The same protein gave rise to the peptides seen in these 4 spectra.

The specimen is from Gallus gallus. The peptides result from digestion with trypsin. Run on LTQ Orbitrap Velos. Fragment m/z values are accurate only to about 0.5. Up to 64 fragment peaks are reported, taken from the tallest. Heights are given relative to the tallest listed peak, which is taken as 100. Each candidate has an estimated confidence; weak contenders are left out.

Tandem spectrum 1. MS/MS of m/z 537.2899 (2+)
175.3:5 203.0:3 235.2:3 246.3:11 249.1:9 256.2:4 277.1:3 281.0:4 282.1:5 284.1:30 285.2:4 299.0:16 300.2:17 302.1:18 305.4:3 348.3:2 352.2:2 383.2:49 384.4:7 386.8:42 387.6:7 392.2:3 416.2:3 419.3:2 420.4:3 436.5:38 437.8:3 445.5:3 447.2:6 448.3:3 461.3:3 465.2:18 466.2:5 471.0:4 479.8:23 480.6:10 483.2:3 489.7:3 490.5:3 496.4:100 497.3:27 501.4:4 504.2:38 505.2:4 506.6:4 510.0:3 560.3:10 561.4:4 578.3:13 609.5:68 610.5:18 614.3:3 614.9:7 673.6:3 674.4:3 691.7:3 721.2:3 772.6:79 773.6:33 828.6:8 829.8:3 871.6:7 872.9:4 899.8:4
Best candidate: DSVYILHAR
Confidence: secure, 99%
Peaks accounted for: [(246.3, "y2"), (249.1, "y4++"), (284.1, "b3-H2O"), (302.1, "b3"), (383.2, "y3"), (384.4, "y3 13C"), (386.8, "y6++"), (436.5, "y7++"), (447.2, "b4-H2O"), (465.2, "b4"), (466.2, "b4 13C"), (479.8, "y8++"), (496.4, "y4"), (497.3, "y4 13C"), (560.3, "b5-H2O"), (561.4, "b5-H2O 13C"), (578.3, "b5"), (609.5, "y5"), (610.5, "y5 13C"), (772.6, "y6"), (773.6, "y6 13C"), (828.6, "b7"), (871.6, "y7")]

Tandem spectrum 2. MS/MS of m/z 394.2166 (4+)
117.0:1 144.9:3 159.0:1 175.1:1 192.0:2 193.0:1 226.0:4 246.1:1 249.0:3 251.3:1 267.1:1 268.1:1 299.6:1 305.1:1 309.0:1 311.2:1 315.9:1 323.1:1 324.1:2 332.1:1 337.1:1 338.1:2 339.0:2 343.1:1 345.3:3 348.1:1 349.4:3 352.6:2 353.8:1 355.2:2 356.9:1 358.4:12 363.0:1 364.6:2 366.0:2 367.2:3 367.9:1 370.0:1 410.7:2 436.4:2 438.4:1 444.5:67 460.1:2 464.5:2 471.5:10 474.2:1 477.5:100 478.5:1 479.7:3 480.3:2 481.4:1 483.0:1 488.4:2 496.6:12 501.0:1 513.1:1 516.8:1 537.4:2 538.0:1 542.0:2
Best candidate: GSVTRDSVYILHAR
Confidence: secure, 99%
Peaks accounted for: [(249.0, "y4++"), (345.3, "b4"), (436.4, "y7++"), (444.5, "y11+++"), (477.5, "y12+++"), (479.7, "y8++"), (496.6, "y4")]

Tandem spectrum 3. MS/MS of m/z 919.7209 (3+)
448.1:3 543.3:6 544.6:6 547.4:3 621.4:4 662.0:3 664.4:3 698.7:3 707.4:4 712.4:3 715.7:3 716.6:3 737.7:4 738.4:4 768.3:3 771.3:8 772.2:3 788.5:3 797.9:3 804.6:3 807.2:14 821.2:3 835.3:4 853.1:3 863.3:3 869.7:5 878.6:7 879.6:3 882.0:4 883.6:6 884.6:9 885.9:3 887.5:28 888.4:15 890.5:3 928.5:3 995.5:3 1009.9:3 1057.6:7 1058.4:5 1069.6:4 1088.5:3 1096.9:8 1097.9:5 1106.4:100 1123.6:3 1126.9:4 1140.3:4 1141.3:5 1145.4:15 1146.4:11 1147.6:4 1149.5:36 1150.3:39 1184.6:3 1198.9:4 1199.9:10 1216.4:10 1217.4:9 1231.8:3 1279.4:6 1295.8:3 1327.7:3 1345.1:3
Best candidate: LSC(+57.02)VSPPGRDAC(+57.02)LQAGC(+57.02)C(+57.02)FDDTDR
Confidence: secure, 99%
Peaks accounted for: [(547.4, "b5"), (621.4, "y5"), (707.4, "b13++"), (768.3, "y6"), (771.3, "b14++"), (807.2, "b15++"), (995.5, "b18++"), (1057.6, "y18++"), (1088.5, "y8"), (1096.9, "y19-H2O++"), (1106.4, "y19++"), (1145.4, "y9"), (1146.4, "y9 13C"), (1149.5, "y20++"), (1216.4, "y10"), (1217.4, "y10 13C")]

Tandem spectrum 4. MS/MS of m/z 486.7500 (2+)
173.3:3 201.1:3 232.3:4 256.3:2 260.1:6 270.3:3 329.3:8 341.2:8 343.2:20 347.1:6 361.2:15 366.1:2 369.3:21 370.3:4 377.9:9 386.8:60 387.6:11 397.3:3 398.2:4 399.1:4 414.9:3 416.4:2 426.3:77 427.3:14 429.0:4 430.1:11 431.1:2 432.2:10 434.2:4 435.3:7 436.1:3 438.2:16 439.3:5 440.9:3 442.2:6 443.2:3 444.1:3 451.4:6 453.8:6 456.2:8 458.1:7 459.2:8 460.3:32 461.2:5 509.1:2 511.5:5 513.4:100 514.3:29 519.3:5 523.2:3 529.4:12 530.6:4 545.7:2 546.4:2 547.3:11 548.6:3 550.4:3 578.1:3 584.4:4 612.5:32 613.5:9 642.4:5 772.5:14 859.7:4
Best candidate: LSC(+57.02)VSPPGR
Confidence: secure, 99%
Peaks accounted for: [(232.3, "y2"), (329.3, "y3"), (343.2, "b3-H2O"), (361.2, "b3"), (377.9, "y7-H2O++"), (386.8, "y7++"), (426.3, "y4"), (427.3, "y4 13C"), (430.1, "y8++"), (460.3, "b4"), (461.2, "b4 13C"), (513.4, "y5"), (514.3, "y5 13C"), (519.3, "a5"), (529.4, "b5-H2O"), (547.3, "b5"), (612.5, "y6"), (613.5, "y6 13C"), (772.5, "y7")]

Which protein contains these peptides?
Zona pellucida glycoprotein 1 (ZP1, A0A8V0Z7G6).

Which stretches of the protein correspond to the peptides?
LSCVSPPGR (655-663), LSCVSPPGRDACLQAGCCFDDTDR (655-678), GSVTRDSVYILHAR (773-786), DSVYILHAR (778-786).

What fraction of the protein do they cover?
38 out of 1100 residues (3%).